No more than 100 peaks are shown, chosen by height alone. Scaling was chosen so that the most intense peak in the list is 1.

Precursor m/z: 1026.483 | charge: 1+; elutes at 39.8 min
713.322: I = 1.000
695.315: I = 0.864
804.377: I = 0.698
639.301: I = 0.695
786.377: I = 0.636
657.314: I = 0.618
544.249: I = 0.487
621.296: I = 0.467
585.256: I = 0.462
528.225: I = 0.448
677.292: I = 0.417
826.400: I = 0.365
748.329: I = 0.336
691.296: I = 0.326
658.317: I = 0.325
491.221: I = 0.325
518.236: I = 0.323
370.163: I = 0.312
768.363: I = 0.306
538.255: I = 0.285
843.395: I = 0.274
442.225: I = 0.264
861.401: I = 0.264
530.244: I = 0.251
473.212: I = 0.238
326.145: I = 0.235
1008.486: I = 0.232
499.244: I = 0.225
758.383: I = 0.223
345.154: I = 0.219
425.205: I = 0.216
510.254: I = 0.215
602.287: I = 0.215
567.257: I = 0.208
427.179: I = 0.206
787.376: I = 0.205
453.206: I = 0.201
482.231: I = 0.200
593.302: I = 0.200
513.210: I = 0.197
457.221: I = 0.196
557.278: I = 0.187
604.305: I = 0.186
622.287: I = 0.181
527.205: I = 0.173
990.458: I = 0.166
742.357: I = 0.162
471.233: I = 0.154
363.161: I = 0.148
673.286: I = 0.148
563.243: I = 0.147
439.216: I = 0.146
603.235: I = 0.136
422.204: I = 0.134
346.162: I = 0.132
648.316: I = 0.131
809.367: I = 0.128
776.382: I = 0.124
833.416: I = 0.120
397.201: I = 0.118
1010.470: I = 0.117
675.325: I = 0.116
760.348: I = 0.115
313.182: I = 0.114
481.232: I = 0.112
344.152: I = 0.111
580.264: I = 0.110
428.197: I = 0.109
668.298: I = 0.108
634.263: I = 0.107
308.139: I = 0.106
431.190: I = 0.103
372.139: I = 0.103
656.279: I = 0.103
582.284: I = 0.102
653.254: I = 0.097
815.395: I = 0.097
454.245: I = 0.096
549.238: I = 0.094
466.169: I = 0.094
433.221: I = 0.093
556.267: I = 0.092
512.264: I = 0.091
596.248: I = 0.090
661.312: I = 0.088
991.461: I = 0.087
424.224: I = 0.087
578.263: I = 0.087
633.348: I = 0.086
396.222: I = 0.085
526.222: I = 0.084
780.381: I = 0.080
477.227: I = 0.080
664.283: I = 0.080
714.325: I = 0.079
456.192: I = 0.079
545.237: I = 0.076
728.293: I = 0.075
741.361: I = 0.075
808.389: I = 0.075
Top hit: EAIQGGTFGF (0.99)
Chemical formula: C47H67N11O15; Intensity explained: 43%; Cleavages seen: 8 of 9; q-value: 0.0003; Protein: Importin subunit alpha-3 (KPNA4, O00629); Position in protein: 499-508; Residues whose order the peaks leave open: E1-A2
Fragment annotation: 313.182 internal AIQ, 344.152 internal QGGT, 363.161 internal GGTF, 442.225 b4+, 453.206 y4-H2O+, 481.232 b5-H2O+, 499.244 b5+, 538.255 b6-H2O+, 556.267 b6+, 567.257 y6-H2O+, 585.256 y6+, 639.301 b7-H2O+, 657.314 b7+, 658.317 b7+ isotope, 695.315 y7-H2O+, 713.322 y7+, 714.325 y7+ isotope, 776.382 a8+, 786.377 b8-H2O+, 787.376 b8-H2O+ isotope, 804.377 b8+, 808.389 y8-H2O+, 809.367 y8-NH3+, 826.400 y8+, 833.416 a9+, 843.395 b9-H2O+, 861.401 b9+, 1008.486 prec-H2O+

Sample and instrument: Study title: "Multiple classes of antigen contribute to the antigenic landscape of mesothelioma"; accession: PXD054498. The biological material was derived from Homo sapiens. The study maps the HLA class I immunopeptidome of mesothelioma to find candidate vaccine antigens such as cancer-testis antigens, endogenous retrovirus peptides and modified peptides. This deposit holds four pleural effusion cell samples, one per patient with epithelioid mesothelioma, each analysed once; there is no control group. Sample conditions: material: pleural effusion cells; clinical group: epithelioid malignant pleural mesothelioma; extract: HLA class I peptides (W6/32 immunoprecipitation). These are peptides measured without any protease digest. Data were collected on Bruker Daltonics timsTOF series.